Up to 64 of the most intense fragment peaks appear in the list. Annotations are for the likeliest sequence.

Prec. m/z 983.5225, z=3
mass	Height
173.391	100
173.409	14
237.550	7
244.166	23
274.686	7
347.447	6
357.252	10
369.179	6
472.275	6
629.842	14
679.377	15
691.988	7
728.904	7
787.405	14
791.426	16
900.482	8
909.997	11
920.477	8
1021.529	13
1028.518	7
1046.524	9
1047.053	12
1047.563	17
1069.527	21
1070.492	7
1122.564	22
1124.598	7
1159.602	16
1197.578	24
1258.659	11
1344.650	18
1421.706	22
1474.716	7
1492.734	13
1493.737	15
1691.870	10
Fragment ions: 244.166 = y2, 357.252 = y3, 472.275 = y4, 791.426 = y7, 920.477 = y8, 1021.529 = y9, 1122.564 = y10, 1421.706 = y13, 1492.734 = y14, 787.405 = b7, 1046.524 = b10, 1159.602 = b11, 1258.659 = b12, 1474.716 = y14-H2O, 1028.518 = b10-H2O, 1493.737 = y14 isotope
Matches:
  VAC[Carbamidomethyl]ETLLTTGLVVVAGEITTEGYVDIPK	highly likely, 90%
Chemical formula: C131H218N30O44S
Share of listed intensity explained: 40%
Cleavages seen: 13 of 27
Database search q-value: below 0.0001
Protein: S-adenosylmethionine synthase (metK, A0A0D8FST6)
Protein positions: 40-67
Organism: Ferrimicrobium acidiphilum
Observed mass: 2947.546 Da

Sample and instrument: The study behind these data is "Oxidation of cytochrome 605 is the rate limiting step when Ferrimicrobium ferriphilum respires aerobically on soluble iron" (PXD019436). The sample originates from Ferrimicrobium acidiphilum DSM 19497. Experimental condition: run type: fraction series; strain: DSM 19497; material: cells; fraction: basic reverse phase fraction 01. Peptides were produced with trypsin as the protease. Acquisition: HCD on Orbitrap Fusion.